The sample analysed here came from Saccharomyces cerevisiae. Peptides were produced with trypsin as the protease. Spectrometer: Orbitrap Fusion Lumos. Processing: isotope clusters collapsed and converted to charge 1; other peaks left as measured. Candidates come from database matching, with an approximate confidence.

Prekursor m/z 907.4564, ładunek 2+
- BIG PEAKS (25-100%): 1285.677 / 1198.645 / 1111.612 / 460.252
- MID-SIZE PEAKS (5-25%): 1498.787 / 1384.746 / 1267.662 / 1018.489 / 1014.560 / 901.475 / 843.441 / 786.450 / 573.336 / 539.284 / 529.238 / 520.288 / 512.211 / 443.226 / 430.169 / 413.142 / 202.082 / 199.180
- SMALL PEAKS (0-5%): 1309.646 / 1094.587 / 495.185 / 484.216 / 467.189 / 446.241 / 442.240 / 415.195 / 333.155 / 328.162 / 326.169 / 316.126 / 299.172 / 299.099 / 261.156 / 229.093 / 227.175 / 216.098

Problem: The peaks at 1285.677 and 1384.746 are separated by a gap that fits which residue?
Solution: Observed difference: 99.069. Matching residue: valine (V). Residue mass: 99.068.

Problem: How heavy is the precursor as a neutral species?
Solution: With 1.00728 as the proton mass, (m/z − 1.00728) × 2 = 1812.898 Da.

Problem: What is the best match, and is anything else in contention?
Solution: NSNNVSSPLDNVIPTSR
Probability: 99%

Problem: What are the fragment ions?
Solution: 1285.677 y12; 460.252 y4; 1111.612 y10; 1198.645 y11; 786.450 y7; 573.336 y5; 1384.746 y13; 430.169 b4; 529.238 b5; 202.082 b2; 512.211 b5-NH3; 901.475 y8; 413.142 b4-NH3; 1498.787 y14; 1267.662 y12-H2O; 539.284 int(PLDNV); 443.226 y4-NH3; 1014.560 y9; 442.240 y4-H2O; 326.169 int(PLD); 316.126 b3; 299.099 b3-NH3; 415.195 int(SNNV); 328.162 int(NNV); 1094.587 y10-NH3; 229.093 int(NN)